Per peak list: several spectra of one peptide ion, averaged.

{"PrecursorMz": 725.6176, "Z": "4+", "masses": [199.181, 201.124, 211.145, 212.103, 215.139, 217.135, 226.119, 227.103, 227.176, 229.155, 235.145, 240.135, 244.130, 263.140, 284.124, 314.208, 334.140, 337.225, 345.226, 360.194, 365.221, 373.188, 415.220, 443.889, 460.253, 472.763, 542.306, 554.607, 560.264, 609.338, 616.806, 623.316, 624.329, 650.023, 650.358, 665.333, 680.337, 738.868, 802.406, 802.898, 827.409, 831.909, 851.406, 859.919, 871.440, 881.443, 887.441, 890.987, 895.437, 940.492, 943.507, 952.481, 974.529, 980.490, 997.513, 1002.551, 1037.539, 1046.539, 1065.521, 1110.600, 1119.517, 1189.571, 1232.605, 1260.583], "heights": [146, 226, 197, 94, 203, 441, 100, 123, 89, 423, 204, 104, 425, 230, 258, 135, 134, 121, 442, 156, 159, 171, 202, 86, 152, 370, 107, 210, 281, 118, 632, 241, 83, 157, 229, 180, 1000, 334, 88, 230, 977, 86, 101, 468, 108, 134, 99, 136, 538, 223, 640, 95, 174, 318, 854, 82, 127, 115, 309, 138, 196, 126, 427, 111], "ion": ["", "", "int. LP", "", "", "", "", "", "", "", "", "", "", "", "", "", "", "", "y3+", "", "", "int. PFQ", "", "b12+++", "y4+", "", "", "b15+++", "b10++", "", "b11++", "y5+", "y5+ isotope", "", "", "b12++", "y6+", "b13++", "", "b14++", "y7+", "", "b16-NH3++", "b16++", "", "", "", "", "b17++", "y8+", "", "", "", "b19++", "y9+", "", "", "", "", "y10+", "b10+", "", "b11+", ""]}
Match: ADIRPAHNEDLPFQGGALGLFGYDLGR 0.99
Calculated monoisotopic mass: 2898.4413 Da
Order not shown by the fragments: A1-D10, L25-R27

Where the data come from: Source species: Escherichia coli. How were the ions fragmented? By HCD.